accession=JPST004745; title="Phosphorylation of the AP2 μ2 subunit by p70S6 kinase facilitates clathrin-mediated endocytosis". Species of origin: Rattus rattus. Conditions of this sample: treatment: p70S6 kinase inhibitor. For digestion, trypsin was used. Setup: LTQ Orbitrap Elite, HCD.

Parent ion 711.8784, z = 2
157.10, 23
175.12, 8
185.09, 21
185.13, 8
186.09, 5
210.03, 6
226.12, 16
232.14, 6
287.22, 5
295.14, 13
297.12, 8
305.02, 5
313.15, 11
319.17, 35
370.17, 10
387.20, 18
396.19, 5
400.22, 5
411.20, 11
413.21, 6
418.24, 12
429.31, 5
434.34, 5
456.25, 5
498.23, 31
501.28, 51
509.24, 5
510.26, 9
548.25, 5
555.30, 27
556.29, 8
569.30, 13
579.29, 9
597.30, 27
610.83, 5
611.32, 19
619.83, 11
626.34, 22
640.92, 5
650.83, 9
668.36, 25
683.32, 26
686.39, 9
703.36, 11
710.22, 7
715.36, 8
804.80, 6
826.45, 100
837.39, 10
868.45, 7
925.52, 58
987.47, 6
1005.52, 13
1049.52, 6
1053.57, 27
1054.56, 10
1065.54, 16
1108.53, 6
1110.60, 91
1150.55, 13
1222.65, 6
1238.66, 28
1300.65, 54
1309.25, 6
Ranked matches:
1. SPQGQVLSAHVSGR | 99%
Mods: none | Chemical formula: C59H99N21O20 | Theoretical neutral mass: 1421.7375 Da | Precursor error: +3.3 ppm | Share of listed intensity explained: 65% | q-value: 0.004 | Protein: AP-2 complex subunit mu (Ap2m1, P84092) | Location: 186-199 | Neutral mass: 1421.742 Da | Order taken from the database: L7-S8
Assigned peaks: {"a_2": 157.10, "y_1": 175.12, "b_2": 185.09, "internal QG": 186.09, "internal PQ": 226.12, "y_2": 232.14, "b_3-H2O": 295.14, "b_3": 313.15, "y_3": 319.17, "b_4": 370.17, "internal PQGQ": 411.20, "internal QGQV": 413.21, "y_4": 418.24, "b_5": 498.23, "y_5": 555.30, "b_6-H2O": 579.29, "b_6": 597.30, "y_12-H2O++": 610.83, "y_12-NH3++": 611.32, "y_12++": 619.83, "y_6": 626.34, "y_13++": 668.36, "p-NH3++": 703.36, "y_8": 826.45, "b_9": 868.45, "y_9": 925.52, "b_10": 1005.52, "y_10": 1053.57, "y_11": 1110.60, "y_12": 1238.66}